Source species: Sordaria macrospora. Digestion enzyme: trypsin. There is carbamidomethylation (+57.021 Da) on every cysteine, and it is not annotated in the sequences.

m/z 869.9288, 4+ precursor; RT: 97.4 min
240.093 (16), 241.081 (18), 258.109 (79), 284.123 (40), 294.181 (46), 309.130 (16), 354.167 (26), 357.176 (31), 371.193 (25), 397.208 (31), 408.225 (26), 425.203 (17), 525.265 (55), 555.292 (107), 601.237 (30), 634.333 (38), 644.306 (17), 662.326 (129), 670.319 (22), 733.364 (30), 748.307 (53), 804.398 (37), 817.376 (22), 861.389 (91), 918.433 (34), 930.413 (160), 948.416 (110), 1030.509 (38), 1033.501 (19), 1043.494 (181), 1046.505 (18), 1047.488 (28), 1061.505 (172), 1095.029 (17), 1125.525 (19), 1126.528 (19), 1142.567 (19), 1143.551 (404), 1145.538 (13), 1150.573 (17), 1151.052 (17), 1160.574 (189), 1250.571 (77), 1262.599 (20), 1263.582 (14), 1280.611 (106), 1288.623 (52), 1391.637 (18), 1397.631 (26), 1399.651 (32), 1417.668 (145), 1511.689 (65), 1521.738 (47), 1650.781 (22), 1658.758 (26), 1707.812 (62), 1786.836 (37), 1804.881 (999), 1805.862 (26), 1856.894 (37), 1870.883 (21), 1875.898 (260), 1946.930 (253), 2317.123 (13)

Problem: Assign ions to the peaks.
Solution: y2 = 294.181 | y3 = 408.225 | y4 = 555.292 | y5 = 670.319 | y6 = 817.376 | y7 = 918.433 | y8 = 1046.505 | y9 = 1143.551 | y10 = 1280.611 | y12 = 1521.738 | y13 = 1650.781 | y14 = 1707.812 | y15 = 1804.881 | y16 = 1875.898 | y17 = 1946.930 | y18^2 = 1030.509 | y19^2 = 1095.029 | y20 = 2317.123 | b3 = 309.130 | b5 = 601.237 | b6 = 748.307 | b7 = 861.389 | b8 = 948.416 | b9 = 1061.505 | b10 = 1160.574 | b11 = 1288.623 | b12 = 1417.668 | y9-H2O = 1125.525 | y9-NH3 = 1126.528 | y10-H2O = 1262.599 | y10-NH3 = 1263.582 | y11-NH3 = 1391.637 | y15-H2O = 1786.836 | y20-NH3^2 = 1150.573 | b8-H2O = 930.413 | b9-H2O = 1043.494 | b10-H2O = 1142.567 | b12-H2O = 1399.651 | internal-QE = 258.109 | internal-PGE = 284.123 | internal-VQE = 357.176 | internal-QEL = 371.193 | internal-PGEL = 397.208 | internal-PGELQ = 525.265 | internal-PGELQH = 662.326

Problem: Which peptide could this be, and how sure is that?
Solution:
  GNHYEFLSLVQELAAPGELQHPQTFDFNFK (prob. 99%)

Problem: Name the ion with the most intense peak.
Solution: The peak at m/z 1804.881 is the ion y15, which here means the last 15 residues (PGELQHPQTFDFNFK), charge 1+.

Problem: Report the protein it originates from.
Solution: Vacuolar protein sorting-associated protein 26 (SMACR_04275, A0A8S9A579), residues 79 to 108.

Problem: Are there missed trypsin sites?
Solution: The peptide contains none.

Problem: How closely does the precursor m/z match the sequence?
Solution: The calculated m/z equals 869.9282; accordingly, the error equals +0.7 ppm.